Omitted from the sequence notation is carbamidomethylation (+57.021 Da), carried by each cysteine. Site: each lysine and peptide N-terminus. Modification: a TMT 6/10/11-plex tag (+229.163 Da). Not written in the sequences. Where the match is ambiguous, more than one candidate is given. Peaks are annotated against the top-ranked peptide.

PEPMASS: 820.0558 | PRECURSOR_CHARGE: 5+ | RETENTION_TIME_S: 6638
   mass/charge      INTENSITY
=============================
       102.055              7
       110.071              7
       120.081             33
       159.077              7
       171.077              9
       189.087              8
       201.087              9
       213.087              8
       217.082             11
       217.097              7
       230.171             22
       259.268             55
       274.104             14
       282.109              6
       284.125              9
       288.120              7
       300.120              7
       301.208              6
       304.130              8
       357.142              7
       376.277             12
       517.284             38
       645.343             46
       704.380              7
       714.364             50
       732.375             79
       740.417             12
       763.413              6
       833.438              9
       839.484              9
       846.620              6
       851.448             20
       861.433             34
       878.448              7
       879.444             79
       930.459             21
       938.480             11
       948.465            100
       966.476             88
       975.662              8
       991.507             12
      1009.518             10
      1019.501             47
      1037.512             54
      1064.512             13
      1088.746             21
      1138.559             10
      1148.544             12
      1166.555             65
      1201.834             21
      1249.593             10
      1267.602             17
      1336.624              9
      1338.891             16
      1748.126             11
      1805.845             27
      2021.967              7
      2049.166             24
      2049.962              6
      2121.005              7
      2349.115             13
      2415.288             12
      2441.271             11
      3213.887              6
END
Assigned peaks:
| m/z | ion |
|---|---|
| 376.277 | y1 |
| 846.620 | y3 |
| 975.662 | y4 |
| 1088.746 | y5 |
| 1201.834 | y6 |
| 1338.891 | y7 |
| 1748.126 | y11 |
| 763.413 | b5 |
| 878.448 | b6 |
| 1064.512 | b8 |
| 1805.845 | b15 |
| 2049.962 | b17 |
| 2121.005 | b18 |
| 2349.115 | b20 |
| 2021.967 | a17 |
| 102.055 | immonium E |
| 110.071 | immonium H |
| 120.081 | immonium F |
| 230.171 | intact tag |
Top candidate: IAEGYDADFTVLSGDPFAIDPAQLHLLEIKK + a sodium ion in place of a proton (+21.982 Da) (site open) 0.40; anything else 0.60
Neutral mass: 4095.243 Da

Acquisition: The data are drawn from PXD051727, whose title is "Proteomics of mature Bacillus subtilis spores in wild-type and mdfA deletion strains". Sample species: Bacillus subtilis PY79. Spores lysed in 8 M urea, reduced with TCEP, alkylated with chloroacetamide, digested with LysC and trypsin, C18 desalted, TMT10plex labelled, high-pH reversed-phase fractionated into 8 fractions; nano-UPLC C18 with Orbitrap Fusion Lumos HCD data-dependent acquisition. Recorded for this sample: strain: PY79; material: mature spores; extract: high pH reversed-phase peptide fraction; fraction: 5. Proteolysis: trypsin.